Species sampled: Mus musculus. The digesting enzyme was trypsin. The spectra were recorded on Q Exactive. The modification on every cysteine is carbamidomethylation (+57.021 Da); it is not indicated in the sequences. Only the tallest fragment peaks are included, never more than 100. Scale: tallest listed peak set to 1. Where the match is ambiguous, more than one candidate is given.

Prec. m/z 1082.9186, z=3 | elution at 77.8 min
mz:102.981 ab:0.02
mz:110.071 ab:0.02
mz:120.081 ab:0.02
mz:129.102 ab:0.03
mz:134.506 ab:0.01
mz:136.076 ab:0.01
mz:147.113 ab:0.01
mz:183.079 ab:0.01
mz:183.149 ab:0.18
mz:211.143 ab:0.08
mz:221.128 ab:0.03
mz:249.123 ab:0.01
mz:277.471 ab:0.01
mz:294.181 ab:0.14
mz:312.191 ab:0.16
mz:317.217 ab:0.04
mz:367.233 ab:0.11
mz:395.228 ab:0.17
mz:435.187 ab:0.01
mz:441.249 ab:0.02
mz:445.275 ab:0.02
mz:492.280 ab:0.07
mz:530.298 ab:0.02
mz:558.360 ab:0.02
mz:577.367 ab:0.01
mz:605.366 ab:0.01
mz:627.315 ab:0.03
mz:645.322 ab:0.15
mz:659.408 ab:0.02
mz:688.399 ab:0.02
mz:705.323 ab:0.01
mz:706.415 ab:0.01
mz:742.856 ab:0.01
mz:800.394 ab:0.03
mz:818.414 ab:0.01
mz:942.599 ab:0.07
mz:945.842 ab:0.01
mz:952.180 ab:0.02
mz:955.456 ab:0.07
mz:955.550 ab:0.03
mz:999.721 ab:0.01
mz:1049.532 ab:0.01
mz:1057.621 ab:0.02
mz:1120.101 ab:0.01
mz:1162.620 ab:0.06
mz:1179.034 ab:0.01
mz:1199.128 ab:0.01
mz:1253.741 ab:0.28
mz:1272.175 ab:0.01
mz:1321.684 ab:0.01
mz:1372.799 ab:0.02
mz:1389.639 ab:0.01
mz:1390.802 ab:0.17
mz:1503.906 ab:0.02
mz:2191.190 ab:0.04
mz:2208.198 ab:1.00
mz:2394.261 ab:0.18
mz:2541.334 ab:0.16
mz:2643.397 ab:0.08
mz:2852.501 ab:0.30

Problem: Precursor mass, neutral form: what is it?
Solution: 3245.734 Da, where the mass equals 3 times (m/z − 1.00728).

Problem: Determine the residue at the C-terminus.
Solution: Lysine (K)

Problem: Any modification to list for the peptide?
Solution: Yes, it bears cyclisation to pyroglutamate on the N-terminus and acetylation on K22.

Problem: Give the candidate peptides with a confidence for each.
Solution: {"[Gln->pyro-Glu]-QGLLPLTFADPSDYNKIHPVDK[Acetyl]LTIQGLK": "99%"}

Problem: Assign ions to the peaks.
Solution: 110.071 = immonium H, 120.081 = immonium F, 129.102 = y1-H2O, 136.076 = immonium Y, 147.113 = y1, 183.149 = LP-CO internal, 211.143 = LP internal, 221.128 = TF-CO internal, 249.123 = TF internal, 294.181 = PLT-H2O internal, 312.191 = PLT internal, 317.217 = y3, 367.233 = a4, 395.228 = b4, 435.187 = TFAD internal, 445.275 = y4, 492.280 = b5, 530.298 = PLTFA internal, 558.360 = y5, 577.367 = a6, 605.366 = b6, 645.322 = PLTFAD internal, 659.408 = y6, 688.399 = b7-H2O, 705.323 = PSDYNK internal, 706.415 = b7, 942.599 = y8, 1057.621 = y9, 1253.741 = y11, 1321.684 = y23++, 1372.799 = y12-H2O, 1390.802 = y12, 2208.198 = y19, 2394.261 = y21, 2541.334 = y22, 2852.501 = y25